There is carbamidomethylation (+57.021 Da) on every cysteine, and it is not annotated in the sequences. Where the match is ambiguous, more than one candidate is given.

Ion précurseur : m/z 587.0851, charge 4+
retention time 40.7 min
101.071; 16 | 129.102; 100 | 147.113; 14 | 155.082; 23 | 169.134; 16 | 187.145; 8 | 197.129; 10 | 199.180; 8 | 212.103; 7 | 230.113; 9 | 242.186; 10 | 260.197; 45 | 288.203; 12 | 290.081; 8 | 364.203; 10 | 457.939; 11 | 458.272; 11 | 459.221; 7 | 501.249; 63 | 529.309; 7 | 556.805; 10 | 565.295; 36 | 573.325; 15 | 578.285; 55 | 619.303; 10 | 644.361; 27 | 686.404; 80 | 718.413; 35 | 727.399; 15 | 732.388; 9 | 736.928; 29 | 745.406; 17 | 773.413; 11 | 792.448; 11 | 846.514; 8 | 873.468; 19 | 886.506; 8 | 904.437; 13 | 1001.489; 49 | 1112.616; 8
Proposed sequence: KLTTEATQTPVSNKKPVFDLK [99%]
Modifications: none
Calculated mass: 2344.3002 Da
Matched intensity: 61%
Cleavages seen: 10 of 20
Protein: Nucleolar and spindle-associated protein 1 (NUSAP1, Q9BXS6)
Position in protein: 341-361
Order not shown by the fragments: K1-L2, T3-E5, P10-K14, P16-D19
Interpreted peaks:
101.071; 16 "Q immonium" | 129.102; 100 "y1-H2O" | 147.113; 14 "y1" | 155.082; 23 "?" | 169.134; 16 "int(PV-CO)" | 187.145; 8 "?" | 197.129; 10 "int(PV)" | 199.180; 8 "?" | 212.103; 7 "int(TQ-H2O)" | 230.113; 9 "int(TQ)" | 242.186; 10 "b2" | 260.197; 45 "y2" | 288.203; 12 "?" | 290.081; 8 "?" | 364.203; 10 "b7-H2O^2" | 457.939; 11 "y12^3" | 458.272; 11 "int(SNKK)" | 459.221; 7 "int(PVFD)" | 501.249; 63 "?" | 529.309; 7 "?" | 556.805; 10 "?" | 565.295; 36 "?" | 573.325; 15 "b5" | 578.285; 55 "?" | 619.303; 10 "?" | 644.361; 27 "b6" | 686.404; 80 "y12^2" | 718.413; 35 "y6" | 727.399; 15 "b7-H2O" | 732.388; 9 "?" | 736.928; 29 "y13^2" | 745.406; 17 "b7" | 773.413; 11 "?" | 792.448; 11 "y14-NH3^2" | 846.514; 8 "y7" | 873.468; 19 "b8" | 886.506; 8 "?" | 904.437; 13 "?" | 1001.489; 49 "?" | 1112.616; 8 "?"

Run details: This sample is of Homo sapiens origin. Experimental condition: extract: whole proteome; method: triplex SILAC (light/medium/heavy), basic reversed-phase fractionation, Q Exactive; silac mix: light DMSO, medium lenalidomide 1 uM, heavy lenalidomide 10 uM; fraction: 08. Peptide fragmentation: HCD.